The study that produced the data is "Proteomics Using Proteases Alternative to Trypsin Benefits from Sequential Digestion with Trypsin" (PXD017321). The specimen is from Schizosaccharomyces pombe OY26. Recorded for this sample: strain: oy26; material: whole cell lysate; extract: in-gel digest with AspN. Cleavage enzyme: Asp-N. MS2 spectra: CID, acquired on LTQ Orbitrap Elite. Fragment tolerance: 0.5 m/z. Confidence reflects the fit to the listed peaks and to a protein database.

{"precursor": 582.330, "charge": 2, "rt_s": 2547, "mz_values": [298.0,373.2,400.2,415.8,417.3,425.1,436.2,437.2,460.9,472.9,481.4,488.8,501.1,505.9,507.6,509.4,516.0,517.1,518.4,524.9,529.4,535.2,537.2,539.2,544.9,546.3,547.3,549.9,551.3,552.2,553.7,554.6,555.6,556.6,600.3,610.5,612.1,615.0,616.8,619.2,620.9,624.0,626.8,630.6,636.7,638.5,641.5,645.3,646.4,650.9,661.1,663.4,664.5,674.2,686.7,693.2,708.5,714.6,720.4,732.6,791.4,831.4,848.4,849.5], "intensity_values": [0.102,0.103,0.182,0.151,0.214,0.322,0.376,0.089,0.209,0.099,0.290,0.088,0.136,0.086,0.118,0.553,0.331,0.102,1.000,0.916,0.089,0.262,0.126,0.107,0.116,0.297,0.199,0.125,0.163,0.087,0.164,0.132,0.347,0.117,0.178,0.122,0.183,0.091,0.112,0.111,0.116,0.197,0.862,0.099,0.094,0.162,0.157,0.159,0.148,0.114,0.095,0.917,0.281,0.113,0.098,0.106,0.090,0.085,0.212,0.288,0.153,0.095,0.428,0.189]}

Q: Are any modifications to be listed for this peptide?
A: No, none to report.

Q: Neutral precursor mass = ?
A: Result 1162.645 Da; calc: (m/z − 1.00728) × 2.

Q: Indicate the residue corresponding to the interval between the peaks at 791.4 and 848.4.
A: They sit 57.0 apart, and that matches glycine (G) (residue mass 57.0).

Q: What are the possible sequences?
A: DSIGKVFNRK
How sure: firm, 99%
Close rivals: none

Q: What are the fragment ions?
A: y(3) = 417.3; y(5) = 663.4; y(6) = 791.4; y(7) = 848.4; y(7)++ = 425.1; y(9)++ = 524.9; b(4) = 373.2; b(6) = 600.3; b(9)++ = 509.4; y(4)-H2O = 546.3; b(3)-H2O = 298.0; y(5) 13C = 664.5; y(7) 13C = 849.5

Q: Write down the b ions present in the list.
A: b4, b6 and b9.

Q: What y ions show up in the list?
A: y3, y5, y6, y7 and y9.

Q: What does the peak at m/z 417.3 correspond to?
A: m/z 417.3 is due to y(3), that is, the last 3 residues (NRK), charge 1+.

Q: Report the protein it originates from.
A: Stress response protein ish1 (ish1, Q9Y7X6), residues 590 to 599.